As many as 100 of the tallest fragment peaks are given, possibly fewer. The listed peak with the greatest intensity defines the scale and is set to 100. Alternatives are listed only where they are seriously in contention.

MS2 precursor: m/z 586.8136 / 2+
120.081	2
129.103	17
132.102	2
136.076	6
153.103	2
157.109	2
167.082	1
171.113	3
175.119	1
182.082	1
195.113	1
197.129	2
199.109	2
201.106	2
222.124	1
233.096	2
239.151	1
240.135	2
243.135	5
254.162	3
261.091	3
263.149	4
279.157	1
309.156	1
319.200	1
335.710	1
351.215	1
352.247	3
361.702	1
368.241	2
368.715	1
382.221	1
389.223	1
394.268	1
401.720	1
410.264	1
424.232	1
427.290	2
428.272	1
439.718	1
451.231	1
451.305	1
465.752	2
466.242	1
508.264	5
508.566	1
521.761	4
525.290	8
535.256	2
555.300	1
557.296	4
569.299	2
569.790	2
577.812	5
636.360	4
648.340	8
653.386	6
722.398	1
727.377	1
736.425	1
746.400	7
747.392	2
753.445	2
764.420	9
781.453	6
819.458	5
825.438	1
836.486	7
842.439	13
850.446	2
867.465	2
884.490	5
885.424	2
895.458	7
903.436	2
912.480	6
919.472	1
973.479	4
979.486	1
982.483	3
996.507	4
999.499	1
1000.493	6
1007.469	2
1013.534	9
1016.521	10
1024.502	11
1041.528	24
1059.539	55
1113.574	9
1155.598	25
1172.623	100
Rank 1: RPRDKQMEL (99%)
Mods: none | Formula: C48H85N17O15S | Precursor error: -0.5 ppm | Share of listed intensity explained: 48% | Backbone bonds with an ion: 7 of 8 | From protein: Protein HTATIP2 (HTATIP2, Q9BUP3) | Observed mass: 1171.613 Da
Peak labels:
y1 132.10
y2-H2O 243.14
b2 254.16
b4++ 263.15
b6-H2O++ 382.22
b3 410.26
y7-H2O++ 451.23
b4-NH3 508.26
b4 525.29
precursor-H2O++ 577.81
b5-NH3 636.36
y5 648.34
b5 653.39
b6-NH3 764.42
a7 884.49
b7-NH3 895.46
b7 912.48
y7 919.47
y8-NH3 999.50
a8 1013.53
y8 1016.52
b8-NH3 1024.50
b8 1041.53
precursor 1172.62

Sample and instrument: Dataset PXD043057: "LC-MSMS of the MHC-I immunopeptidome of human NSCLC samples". Sample from Homo sapiens. Sample details: material: lung tumor tissue; clinical group: non-small cell lung carcinoma; extract: MHC class I immunoprecipitation (W6/32), eluted peptides. Undigested sample; no protease applied. Run on orbitrap.